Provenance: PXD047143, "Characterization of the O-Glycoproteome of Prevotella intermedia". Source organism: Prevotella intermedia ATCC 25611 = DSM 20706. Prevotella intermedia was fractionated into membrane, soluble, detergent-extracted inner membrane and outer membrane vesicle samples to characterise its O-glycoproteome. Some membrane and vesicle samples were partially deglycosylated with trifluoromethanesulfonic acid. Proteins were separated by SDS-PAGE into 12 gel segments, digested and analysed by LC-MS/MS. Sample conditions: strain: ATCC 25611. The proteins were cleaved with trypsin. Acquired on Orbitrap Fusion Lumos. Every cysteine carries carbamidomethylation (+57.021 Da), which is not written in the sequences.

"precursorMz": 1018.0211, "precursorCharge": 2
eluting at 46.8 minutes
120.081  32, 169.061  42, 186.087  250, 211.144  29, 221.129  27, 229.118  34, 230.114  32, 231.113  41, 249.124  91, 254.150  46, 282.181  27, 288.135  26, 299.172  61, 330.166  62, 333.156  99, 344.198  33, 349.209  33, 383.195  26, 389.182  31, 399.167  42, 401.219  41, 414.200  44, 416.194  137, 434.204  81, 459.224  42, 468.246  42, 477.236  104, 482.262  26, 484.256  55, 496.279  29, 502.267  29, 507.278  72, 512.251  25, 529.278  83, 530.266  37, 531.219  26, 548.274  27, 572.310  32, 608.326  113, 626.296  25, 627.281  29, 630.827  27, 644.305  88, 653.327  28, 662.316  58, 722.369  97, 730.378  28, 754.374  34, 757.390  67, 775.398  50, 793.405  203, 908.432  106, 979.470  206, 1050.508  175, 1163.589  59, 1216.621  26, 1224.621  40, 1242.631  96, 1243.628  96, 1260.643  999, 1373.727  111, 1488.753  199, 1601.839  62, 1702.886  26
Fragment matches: y3 at 349.209; y5 at 507.278; y6 at 608.326; y7 at 722.369; y8 at 793.405; y9 at 908.432; y10 at 979.470; y11 at 1050.508; y12 at 1163.589; y13 at 1260.643; y13++ at 630.827; y14 at 1373.727; y15 at 1488.753; y16 at 1601.839; y17 at 1702.886; b2 at 186.087; b3 at 333.156; b4 at 434.204; b6 at 662.316; b7 at 775.398; b12 at 1242.631; y13-NH3 at 1243.628; b2-NH3 at 169.061; b4-H2O at 416.194; b5-H2O at 529.278; b5-NH3 at 530.266; b6-H2O at 644.305; b7-H2O at 757.390; b12-H2O at 1224.621; int LP at 211.144; int FT-CO at 221.129; int ID at 229.118; int FT-H2O at 231.113; int FT at 249.124; int PLA at 282.181; int TID at 330.166; int PLAAD at 468.246; int FTID at 477.236; imm. F at 120.081
Proposed sequence: GQFTIDLPLAADANTGTTTK
Confidence in the match: secure, 99%
Modifications: none
Formula: C88H143N23O32
Monoisotopic mass: 2034.0269 Da
Share of listed intensity explained: 83%
Cleavages seen: 15 of 19
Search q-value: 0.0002
Specificity: one end was not made by the enzyme
Residues the ladder does not order: G1-Q2, G16-T17, T18-K20